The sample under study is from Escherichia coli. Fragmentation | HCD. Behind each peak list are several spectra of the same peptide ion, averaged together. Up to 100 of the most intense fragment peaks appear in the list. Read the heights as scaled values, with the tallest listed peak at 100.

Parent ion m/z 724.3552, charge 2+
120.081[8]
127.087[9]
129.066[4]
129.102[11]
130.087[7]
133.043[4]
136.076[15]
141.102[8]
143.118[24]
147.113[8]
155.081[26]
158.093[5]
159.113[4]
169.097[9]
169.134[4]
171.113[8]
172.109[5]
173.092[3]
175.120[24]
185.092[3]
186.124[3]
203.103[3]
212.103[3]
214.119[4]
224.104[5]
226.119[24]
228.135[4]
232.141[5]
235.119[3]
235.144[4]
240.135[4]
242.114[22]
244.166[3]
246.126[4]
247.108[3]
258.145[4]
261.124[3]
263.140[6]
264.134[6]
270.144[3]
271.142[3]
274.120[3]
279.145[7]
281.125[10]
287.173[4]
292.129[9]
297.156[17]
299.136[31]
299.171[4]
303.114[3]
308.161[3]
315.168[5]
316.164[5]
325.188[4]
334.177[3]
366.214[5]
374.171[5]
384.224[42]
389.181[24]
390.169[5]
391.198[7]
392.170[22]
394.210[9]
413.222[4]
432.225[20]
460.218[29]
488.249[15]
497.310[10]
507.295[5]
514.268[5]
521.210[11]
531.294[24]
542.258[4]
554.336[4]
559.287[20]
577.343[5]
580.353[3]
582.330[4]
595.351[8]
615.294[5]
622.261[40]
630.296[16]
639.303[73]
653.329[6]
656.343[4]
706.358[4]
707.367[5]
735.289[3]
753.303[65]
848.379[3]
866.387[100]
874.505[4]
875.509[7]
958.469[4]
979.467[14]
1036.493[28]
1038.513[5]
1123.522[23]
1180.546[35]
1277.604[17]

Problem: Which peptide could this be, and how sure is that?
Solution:
  GLPGSGILMTEGC(+57.02)R [99%]

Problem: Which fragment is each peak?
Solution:
  127.087 int(PG-CO)
  133.043 imm. C(cam)
  143.118 a(2)
  155.081 int(PG)
  158.093 y(1)-NH3
  171.113 b(2)
  175.120 y(1)
  224.104 int(PGS-H2O)
  240.135 int(SGI-H2O)
  242.114 int(PGS)
  258.145 int(SGI)
  299.136 int(PGSG)
  315.168 int(GSGI)
  325.188 b(4)
  392.170 y(3)
  394.210 b(5)-H2O
  521.210 y(4)
  554.336 a(7)
  582.330 b(7)
  622.261 y(5)
  630.296 y(12)-H2O++
  639.303 y(12)++
  735.289 y(6)-H2O
  753.303 y(6)
  848.379 y(7)-H2O
  866.387 y(7)
  979.467 y(8)
  1036.493 y(9)
  1123.522 y(10)
  1180.546 y(11)
  1277.604 y(12)

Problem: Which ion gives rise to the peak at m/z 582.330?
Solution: It is b(7) at m/z 582.330: the first 7 residues (GLPGSGI), charge 1+.

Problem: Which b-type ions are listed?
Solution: b2, b4 and b7.

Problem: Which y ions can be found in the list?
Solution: y1, y3, y4, y5, y6, y7, y8, y9, y10, y11 and y12.

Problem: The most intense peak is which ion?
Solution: m/z 866.387, ion y(7), the last 7 residues (LMTEGCR), charge 1+.